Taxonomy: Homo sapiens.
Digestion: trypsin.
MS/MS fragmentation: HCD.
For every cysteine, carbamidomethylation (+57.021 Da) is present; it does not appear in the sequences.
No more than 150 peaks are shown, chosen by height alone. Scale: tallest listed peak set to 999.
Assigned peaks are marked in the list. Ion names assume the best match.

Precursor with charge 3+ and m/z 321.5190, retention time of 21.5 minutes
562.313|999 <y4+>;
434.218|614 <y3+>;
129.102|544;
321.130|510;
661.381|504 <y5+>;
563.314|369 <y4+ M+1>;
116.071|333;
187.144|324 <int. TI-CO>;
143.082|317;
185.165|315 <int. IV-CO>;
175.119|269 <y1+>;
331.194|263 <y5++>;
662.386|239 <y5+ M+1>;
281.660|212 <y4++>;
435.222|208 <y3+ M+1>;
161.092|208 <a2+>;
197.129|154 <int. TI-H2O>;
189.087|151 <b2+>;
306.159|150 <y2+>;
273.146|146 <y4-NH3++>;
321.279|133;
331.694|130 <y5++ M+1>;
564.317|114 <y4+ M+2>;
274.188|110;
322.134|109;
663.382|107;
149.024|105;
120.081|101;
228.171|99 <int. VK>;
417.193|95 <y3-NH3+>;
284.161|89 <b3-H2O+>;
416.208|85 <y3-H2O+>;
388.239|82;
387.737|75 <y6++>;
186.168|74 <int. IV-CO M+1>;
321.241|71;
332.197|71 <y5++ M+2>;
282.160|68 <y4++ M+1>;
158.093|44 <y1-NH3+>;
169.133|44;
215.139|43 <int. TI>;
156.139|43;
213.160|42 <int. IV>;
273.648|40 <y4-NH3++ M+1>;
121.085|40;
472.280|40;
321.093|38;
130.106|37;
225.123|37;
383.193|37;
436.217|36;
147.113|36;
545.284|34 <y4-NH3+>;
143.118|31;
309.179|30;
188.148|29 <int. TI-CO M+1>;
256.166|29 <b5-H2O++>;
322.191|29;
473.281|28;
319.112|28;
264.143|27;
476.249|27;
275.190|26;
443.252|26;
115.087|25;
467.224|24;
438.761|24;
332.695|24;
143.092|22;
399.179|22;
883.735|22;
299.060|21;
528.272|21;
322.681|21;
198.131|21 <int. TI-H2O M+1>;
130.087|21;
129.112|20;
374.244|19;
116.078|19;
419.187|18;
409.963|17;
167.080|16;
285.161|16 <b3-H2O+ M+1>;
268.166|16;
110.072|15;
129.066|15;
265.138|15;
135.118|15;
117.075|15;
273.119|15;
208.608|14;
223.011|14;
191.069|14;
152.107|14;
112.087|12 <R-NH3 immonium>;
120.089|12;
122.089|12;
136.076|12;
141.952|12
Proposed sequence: STIVKQMR [99%]
Mods: none | Formula: C40H75N13O12S | Monoisotopic mass: 961.5379 Da | Precursor mass error: -2.8 ppm | Intensity explained: 63% | Measured neutral mass: 961.535 Da | Residues the ladder does not order: S1-T2